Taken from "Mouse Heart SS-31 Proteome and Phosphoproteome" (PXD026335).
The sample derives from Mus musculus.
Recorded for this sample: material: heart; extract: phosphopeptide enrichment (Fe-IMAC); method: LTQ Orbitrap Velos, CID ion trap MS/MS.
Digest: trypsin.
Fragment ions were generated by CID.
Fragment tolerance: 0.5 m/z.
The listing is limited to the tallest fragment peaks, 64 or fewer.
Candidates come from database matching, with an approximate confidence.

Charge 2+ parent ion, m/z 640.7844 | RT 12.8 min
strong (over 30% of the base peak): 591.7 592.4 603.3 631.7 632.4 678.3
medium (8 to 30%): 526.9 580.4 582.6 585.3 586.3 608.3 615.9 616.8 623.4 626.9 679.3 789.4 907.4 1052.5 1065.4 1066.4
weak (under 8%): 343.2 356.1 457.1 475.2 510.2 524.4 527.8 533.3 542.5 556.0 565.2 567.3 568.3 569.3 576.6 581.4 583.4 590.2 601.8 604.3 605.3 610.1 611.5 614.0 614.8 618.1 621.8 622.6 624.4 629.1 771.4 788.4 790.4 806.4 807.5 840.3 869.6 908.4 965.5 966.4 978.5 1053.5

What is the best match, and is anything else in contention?
SQSATQPAS(+79.97)PAR
Conf.: firm

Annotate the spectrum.
343.2	y(3)
356.1	b(4)-18
457.1	b(5)-18
475.2	b(5)
510.2	y(4)
580.4	y(6)-98
585.3	b(6)-18
591.7	precursor-98^2
603.3	b(6)
604.3	b(6)+i
631.7	precursor-18^2
678.3	y(6)
679.3	y(6)+i
771.4	b(8)
788.4	y(7)-18
789.4	y(7)-17
790.4	y(7)-17+i
806.4	y(7)
807.5	y(7)+i
840.3	b(9)-98
907.4	y(8)
908.4	y(8)+i
978.5	y(9)
1065.4	y(10)
1066.4	y(10)+i